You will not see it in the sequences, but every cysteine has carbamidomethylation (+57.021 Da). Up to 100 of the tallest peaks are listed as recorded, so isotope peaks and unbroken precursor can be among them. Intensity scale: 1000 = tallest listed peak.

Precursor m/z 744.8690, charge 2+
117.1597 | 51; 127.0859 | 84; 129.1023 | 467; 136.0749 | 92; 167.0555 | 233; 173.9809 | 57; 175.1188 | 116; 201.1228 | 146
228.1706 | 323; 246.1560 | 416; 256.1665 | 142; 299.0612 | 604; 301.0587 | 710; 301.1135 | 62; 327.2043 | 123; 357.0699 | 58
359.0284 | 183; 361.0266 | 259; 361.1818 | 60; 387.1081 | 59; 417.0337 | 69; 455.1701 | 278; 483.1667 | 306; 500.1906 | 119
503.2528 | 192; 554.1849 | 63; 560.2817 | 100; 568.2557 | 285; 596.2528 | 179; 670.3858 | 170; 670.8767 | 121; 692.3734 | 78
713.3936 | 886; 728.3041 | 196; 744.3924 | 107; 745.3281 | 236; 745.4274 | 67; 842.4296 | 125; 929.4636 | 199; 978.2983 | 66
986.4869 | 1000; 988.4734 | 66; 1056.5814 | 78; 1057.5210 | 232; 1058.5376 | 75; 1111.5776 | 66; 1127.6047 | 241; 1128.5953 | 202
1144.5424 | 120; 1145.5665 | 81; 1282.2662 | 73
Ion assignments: 175.12 y1, 246.16 y2, 361.18 y3, 713.39 y7, 842.43 y8, 929.46 y9, 1144.54 y12, 201.12 b2, 503.25 b6, 986.49 b11, 1057.52 b12, 256.17 int(IAA)
Candidate sequences:
#1 ISGSSAGSEPIAADAR (0.99)
Modifications: none
Elemental formula: C60H101N19O25
Monoisotopic mass: 1487.7216 Da
Backbone bonds with an ion: 11 of 15
Protein: Glucans biosynthesis glucosyltransferase H (opgH, Q9HUA6)
Organism: Pseudomonas aeruginosa
Stretches of unproven order: I1-S2, G3-S4, S5-A6, P10-I11

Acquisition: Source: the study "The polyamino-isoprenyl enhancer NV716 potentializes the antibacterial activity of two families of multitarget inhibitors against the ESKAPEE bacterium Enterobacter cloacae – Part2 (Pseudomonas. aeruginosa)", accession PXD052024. The sample was taken from Pseudomonas aeruginosa BWHPSA046. Sample conditions: strain: PAO1; material: total cell lysate; extract: streptavidin enrichment of desthiobiotin-clicked proteins. Peptides were generated by digestion with trypsin. MS/MS acquired on Q Exactive Plus. Fragments with a clear isotope pattern were recalculated as singly charged ions.